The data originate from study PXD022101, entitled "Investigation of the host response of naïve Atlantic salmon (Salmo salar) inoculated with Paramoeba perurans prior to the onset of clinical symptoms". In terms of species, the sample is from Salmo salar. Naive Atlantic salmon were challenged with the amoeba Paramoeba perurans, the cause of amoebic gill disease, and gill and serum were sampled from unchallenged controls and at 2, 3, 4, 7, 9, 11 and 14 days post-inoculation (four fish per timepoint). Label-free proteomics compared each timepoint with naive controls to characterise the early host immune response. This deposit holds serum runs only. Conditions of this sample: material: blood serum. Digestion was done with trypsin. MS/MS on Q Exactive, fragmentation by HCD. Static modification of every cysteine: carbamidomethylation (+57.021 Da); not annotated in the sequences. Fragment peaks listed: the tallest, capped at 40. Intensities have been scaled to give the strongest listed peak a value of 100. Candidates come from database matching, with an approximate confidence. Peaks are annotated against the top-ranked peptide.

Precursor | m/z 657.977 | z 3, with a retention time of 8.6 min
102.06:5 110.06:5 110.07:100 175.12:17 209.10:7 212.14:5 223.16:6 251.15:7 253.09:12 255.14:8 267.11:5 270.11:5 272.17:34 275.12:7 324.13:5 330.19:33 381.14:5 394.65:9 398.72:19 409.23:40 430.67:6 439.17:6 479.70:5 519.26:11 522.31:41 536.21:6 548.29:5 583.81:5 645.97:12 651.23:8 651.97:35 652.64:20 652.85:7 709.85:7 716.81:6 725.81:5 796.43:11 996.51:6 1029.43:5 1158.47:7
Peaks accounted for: 175.12 [y1 +R]; 272.17 [y2 +P]; 409.23 [y3 +H]; 522.31 [y4 +I]; 330.19 [y5(2+) +H]; 796.43 [y6 +H]; 398.72 [y6(2+)]; 996.51 [y8 +AE]; 548.29 [y9(2+) +V]; 583.81 [y10(2+) +A]; 709.85 [y12(2+) +DH]; 439.17 [b8(2+)]; 725.81 [b13(2+)]; 255.14 [y2-17]; 270.11 [b3-18]; 536.21 [b5-18]; 651.23 [b6-18]; 394.65 [b7-18(2+)]; 479.70 [b9-18(2+)]; 1029.43 [b10-18]; 1158.47 [b11-18]; 716.81 [b13-18(2+)]; 102.06 [a1]; 651.97 [p-18(3+)]; 209.10 [internal-HA]; 223.16 [internal-HI-28]; 251.15 [internal-HI]; 253.09 [internal-HD]; 267.11 [internal-EH]; 275.12 [internal-HH]; 324.13 [internal-DHA]; 110.07 [immonium H]
Matches:
* EGTEHDHAVAEHHIHPR, probability 0.99
Modified residues: none | Molecular formula: C83H122N30O27 | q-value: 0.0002 | Measured neutral mass: 1970.909 Da | Residues the ladder does not order: E1-H5, D6-H7, A10-E11